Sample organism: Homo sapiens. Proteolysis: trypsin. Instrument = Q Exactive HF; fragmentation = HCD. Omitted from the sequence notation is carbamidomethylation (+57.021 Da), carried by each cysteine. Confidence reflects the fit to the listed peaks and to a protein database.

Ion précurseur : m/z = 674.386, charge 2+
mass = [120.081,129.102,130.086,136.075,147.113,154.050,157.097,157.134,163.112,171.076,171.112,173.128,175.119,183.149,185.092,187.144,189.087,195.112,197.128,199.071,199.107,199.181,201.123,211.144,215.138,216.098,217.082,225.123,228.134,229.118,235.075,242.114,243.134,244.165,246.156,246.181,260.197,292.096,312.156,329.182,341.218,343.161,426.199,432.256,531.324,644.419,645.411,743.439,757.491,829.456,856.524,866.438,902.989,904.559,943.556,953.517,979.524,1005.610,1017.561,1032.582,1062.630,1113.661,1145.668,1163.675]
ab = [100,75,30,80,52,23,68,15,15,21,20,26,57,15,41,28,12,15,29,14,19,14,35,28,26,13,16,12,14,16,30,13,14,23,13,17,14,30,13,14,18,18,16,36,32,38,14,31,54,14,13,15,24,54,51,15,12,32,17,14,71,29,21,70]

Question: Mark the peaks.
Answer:
120.081 → imm F
157.097 → a2
175.119 → y1
185.092 → b2
343.161 → b4
426.199 → b5-H2O
432.256 → y4
531.324 → y5
757.491 → y7
904.559 → y8
1005.610 → y9
1062.630 → y10
1145.668 → y11-H2O
1163.675 → y11

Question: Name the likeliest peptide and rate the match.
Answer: SPTGTFLLVGLSR [99%]